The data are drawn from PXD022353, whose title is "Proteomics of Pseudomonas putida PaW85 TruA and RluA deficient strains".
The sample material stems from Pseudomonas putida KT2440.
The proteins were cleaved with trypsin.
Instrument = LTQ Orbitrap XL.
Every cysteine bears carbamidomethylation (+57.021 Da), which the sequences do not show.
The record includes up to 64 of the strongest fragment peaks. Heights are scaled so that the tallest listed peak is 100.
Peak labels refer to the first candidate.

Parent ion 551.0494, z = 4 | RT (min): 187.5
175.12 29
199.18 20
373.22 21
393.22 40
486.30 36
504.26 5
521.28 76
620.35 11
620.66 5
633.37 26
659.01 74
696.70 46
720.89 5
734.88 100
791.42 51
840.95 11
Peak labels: 175.12 y1, 393.22 y3, 521.28 y4, 620.35 y5, 620.66 y14+++, 659.01 y15+++, 696.70 y16+++, 734.88 b11++, 791.42 b12++, 840.95 b13++, 504.26 y4-NH3, 199.18 a2
Ranked matches:
1. LIDRWLEERQELVQAFR, probability 99%
Monoisotopic mass: 2200.1753 Da; Precursor error: -3.1 ppm; Share of listed intensity explained: 84%; Source protein: Transcriptional regulatory protein AlgQ (algQ, Q88RE1); Organism: Pseudomonas putida; Neutral mass: 2200.168 Da; Order taken from the database: R4-E11, A15-F16